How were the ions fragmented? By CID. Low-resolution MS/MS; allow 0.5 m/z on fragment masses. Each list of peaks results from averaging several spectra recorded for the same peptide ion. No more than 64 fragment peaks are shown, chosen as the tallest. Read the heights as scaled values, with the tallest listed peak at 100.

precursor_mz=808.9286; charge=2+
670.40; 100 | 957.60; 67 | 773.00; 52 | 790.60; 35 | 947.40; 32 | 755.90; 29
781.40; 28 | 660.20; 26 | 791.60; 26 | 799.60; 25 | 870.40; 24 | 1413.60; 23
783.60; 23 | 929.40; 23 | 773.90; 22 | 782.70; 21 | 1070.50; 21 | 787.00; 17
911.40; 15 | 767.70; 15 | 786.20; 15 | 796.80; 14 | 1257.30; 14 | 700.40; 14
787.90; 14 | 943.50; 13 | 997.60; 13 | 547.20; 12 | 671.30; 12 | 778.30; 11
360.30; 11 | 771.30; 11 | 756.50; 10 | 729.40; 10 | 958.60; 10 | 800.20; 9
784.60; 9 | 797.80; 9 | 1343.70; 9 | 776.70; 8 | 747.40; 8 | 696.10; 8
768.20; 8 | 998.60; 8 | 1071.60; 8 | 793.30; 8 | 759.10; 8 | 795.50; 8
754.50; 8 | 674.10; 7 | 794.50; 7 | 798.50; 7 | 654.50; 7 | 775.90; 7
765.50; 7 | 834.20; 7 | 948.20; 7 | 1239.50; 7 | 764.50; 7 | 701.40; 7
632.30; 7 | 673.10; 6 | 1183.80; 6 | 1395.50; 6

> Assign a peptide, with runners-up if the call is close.
IC[Carbamidomethyl]C[Carbamidomethyl]LISSLPNVGVGK (0.99)

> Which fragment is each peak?
670.40 y7; 870.40 y9; 957.60 y10; 1070.50 y11; 1343.70 y13; 547.20 b4; 660.20 b5; 747.40 b6; 834.20 b7; 947.40 b8; 1413.60 b13; 929.40 b8-H2O; 1239.50 b11-H2O; 1395.50 b13-H2O; 632.30 a5; 671.30 y7 M+1; 958.60 y10 M+1; 1071.60 y11 M+1

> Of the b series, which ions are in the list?
b4, b5, b6, b7, b8 and b13.

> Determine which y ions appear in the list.
y7, y9, y10, y11 and y13.

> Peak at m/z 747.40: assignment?
The peak at m/z 747.40 is b6: the first 6 residues (ICCLIS), charge 1+.

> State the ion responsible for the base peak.
m/z 670.40 is due to y7, that is, the last 7 residues (PNVGVGK), charge 1+.